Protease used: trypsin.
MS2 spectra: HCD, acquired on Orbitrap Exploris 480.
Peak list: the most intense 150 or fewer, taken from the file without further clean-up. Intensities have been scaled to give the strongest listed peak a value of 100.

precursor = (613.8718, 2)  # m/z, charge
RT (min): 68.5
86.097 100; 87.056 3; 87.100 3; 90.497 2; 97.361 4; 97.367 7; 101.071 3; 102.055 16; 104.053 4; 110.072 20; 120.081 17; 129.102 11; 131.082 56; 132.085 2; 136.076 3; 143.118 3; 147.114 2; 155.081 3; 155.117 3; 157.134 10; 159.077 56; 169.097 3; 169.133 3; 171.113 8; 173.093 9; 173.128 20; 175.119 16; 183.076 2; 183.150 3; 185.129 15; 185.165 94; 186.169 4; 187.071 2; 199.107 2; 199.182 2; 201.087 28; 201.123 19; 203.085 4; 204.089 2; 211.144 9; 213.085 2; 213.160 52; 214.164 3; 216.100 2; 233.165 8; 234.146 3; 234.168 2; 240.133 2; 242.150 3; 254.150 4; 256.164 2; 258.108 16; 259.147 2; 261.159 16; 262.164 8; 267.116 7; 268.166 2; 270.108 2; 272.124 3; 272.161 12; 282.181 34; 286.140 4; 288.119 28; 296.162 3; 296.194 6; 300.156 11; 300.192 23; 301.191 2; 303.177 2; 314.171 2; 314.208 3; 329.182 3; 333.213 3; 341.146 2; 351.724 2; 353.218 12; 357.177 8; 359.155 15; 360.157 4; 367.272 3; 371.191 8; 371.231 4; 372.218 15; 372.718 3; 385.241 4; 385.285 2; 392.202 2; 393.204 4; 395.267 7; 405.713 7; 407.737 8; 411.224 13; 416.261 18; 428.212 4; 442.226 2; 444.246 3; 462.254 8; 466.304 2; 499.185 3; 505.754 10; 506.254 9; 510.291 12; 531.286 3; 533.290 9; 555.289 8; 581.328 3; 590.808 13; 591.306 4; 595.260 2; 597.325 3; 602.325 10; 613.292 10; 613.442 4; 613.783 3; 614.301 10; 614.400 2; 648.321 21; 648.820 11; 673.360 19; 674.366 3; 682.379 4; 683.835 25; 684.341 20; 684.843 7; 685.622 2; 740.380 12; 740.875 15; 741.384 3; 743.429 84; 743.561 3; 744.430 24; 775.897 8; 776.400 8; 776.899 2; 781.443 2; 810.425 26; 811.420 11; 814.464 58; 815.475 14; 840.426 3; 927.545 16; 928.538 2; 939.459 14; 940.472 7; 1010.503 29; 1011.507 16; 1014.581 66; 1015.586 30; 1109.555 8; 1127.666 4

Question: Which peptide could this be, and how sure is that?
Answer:
- VLSIAPLAEVSK (confident, 99%)

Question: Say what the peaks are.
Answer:
L/I immonium	86.097
L/I immonium 13C	87.100
E immonium	102.055
y1-H2O	129.102
y1	147.114
internal IA-CO	157.134
internal AP	169.097
internal AE-CO	173.093
internal LS-CO	173.128
internal AE-H2O	183.076
internal PL-CO	183.150
internal IA	185.129
a2	185.165
a2 13C	186.169
internal AE	201.087
internal LS	201.123
internal PL	211.144
b2	213.160
b2 13C	214.164
y2	234.146
internal SIA-H2O	254.150
internal SIA	272.161
b3-H2O	282.181
internal LAE-H2O	296.162
internal LSI-H2O	296.194
internal AEV	300.156
b3	300.192
internal LAE	314.171
internal LSI	314.208
y3	333.213
internal APLA	353.218
y7++	372.218
y7++ 13C	372.718
internal LSIA	385.241
b4-H2O	395.267
y8++	407.737
internal PLAE	411.224
y4-H2O	444.246
y4	462.254
b5-H2O	466.304
internal PLAEV	510.291
y5	533.290
internal PLAEVS	597.325
y7	743.429
y7 13C	744.430
y8	814.464
y8 13C	815.475
y9	927.545
y10	1014.581
y10 13C	1015.586
y11	1127.666

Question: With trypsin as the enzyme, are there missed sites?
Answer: No site was missed.

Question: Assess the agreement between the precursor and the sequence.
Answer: Theory gives m/z 613.8714; the error is then +0.7 ppm.

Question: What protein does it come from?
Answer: Uncharacterized protein (Pden_3128, A1B6R5), residues 170 to 181.